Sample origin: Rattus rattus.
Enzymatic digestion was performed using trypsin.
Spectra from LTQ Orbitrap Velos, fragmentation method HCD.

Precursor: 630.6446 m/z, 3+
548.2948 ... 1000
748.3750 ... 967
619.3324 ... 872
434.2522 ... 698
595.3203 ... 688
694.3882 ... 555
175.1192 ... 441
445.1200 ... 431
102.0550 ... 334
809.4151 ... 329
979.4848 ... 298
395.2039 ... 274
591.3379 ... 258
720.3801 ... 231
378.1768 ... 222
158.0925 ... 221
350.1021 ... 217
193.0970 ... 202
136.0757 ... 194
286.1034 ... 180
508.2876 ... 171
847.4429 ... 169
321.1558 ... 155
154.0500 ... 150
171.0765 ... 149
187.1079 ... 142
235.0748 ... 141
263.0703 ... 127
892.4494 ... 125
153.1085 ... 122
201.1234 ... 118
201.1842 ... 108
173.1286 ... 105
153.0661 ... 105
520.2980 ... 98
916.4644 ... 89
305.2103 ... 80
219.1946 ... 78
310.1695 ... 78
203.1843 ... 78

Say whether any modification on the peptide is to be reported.
Yes. Modification list: an iTRAQ 8-plex tag on the N-terminus and oxidation on M7.

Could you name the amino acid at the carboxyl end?
R, that is, arginine.

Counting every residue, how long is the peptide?
Its length is 14 residues.

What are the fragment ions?
102.0550 imm(E), 136.0757 imm(Y), 158.0925 y1-NH3, 173.1286 internal SL-CO, 175.1192 y1, 187.1079 internal VS, 201.1234 internal SL, 235.0748 internal SM(+15.99), 263.0703 internal M(+15.99)D, 305.2103 cleaved tag, 321.1558 y2-NH3, 350.1021 internal SM(+15.99)D, 378.1768 y3-NH3, 395.2039 y3, 434.2522 b1, 508.2876 y4, 520.2980 a2, 548.2948 b2, 591.3379 a3, 595.3203 y5, 619.3324 b3, 694.3882 y6, 720.3801 a4, 748.3750 b4, 809.4151 y7, 847.4429 b5, 892.4494 y8-CH4SO, 916.4644 b6-H2O, 979.4848 y9-CH4SO

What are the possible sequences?
1) (+304.21)-ENAEVSM(+15.99)DVSLGYR	very strong, 99%

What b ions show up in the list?
b1, b2, b3, b4 and b5.

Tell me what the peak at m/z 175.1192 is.
m/z 175.1192 corresponds to y1, i.e. the last residue (R), charge 1+.

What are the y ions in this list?
y1, y3, y4, y5, y6 and y7.

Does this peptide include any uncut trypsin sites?
Zero.